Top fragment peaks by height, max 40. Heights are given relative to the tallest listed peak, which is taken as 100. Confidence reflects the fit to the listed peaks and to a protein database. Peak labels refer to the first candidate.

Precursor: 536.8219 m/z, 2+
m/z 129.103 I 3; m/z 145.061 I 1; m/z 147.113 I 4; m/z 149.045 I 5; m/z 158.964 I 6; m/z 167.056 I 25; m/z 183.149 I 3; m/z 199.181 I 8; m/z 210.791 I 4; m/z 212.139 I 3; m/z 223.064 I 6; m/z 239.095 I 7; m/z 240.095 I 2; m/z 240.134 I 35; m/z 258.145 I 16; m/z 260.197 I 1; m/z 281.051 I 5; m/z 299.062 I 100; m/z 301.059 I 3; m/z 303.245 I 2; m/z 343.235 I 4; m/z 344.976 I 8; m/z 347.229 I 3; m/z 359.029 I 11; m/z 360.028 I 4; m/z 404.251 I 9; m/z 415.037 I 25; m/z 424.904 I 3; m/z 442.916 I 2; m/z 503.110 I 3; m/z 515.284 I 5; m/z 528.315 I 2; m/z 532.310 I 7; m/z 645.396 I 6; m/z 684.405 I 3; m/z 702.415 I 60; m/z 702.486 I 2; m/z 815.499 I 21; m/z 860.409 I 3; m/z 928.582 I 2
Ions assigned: y1-H2O = 129.103, b2 = 145.061, y1 = 147.113, b3-H2O = 240.134, b3 = 258.145, y2 = 260.197, y3 = 347.229, y4 = 404.251, y5-NH3 = 515.284, y5 = 532.310, y6 = 645.396, y7-H2O = 684.405, y7 = 702.415, y8 = 815.499, y9 = 928.582
Likeliest peptide: GSLIGIQGSLK
Match probability: 0.99
PTMs: none; Molecular formula: C47H85N13O15; Theoretical neutral mass: 1071.6288 Da; Explained intensity: 42%; Bond coverage: 9 of 10; Protein match: Single-stranded DNA-binding protein 1 (ssb, Q55499); Precursor neutral mass: 1071.629 Da; Order not fixed by the main ion series: G1-S2

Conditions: In terms of species, the sample is from Synechocystis sp. PCC 6803. Recorded for this sample: strain: FLAG-ChlG/ΔchlG/ΔhliC; genotype: FLAG-tagged ChlG, chlG deletion, hliC knockout; material: thylakoid membranes; treatment: high light (300 µmol photons m-2 s-1); time: 2 h high light; medium: BG11; extract: anti-FLAG pulldown of FLAG-ChlG complexes. Proteins were cut into peptides with trypsin. Acquisition was done on Q Exactive HF.